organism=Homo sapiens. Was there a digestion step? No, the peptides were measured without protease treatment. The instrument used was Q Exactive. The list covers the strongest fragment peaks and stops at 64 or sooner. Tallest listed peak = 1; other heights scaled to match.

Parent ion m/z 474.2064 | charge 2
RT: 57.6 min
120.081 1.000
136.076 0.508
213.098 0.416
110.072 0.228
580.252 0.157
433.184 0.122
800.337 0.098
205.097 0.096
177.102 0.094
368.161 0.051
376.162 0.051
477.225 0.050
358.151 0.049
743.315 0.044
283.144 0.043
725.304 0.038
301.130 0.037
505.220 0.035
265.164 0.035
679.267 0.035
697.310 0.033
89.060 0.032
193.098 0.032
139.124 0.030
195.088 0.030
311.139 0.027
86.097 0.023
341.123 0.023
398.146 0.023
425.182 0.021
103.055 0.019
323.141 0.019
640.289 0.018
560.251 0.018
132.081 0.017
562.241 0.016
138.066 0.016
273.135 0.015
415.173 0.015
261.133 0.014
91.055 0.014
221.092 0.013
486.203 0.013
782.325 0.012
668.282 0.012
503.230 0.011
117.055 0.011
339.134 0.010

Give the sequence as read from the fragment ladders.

Precursor at m/z 474.2064 and 2+, hence neutral mass 946.398 Da.

With water plus a proton (19.018) as the starting point, the y ladder from the C-terminus reads:
y2 213.098: +194.080 = perhaps G + H (order unknown)
y3 376.162: +163.064 = Y
y4 433.184: +57.022 = G
y5 580.252: +147.068 = F
y6 743.315: +163.063 = Y
y7 800.337: +57.022 = G
Whole peptide (MH+) minus the last y ion: 147.07 = F

b series | from N-terminus | start H+ (1.007):
b2 205.097: +204.090 = perhaps F + G (order unknown)
b3 368.161: +163.064 = Y

These steps get as far as FGYFGY[gap 194.080], leaving the gaps open.

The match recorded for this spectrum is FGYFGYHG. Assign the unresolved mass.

- HG: calculated 194.080, observed 194.080
Whole peptide: calculated 946.397 Da, measured 946.398.

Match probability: 99%
Interpreted peaks: 213.098 y2, 376.162 y3, 433.184 y4, 580.252 y5, 743.315 y6, 800.337 y7, 205.097 b2, 368.161 b3, 195.088 y2-H2O, 358.151 y3-H2O, 415.173 y4-H2O, 177.102 a2, 193.098 int(GY-CO), 221.092 int(GY), 273.135 int(YH-CO), 283.144 int(YF-CO), 301.130 int(YH), 311.139 int(YF), 425.182 int(GYFG), 505.220 int(FGYH), 110.072 immonium H, 120.081 immonium F, 136.076 immonium Y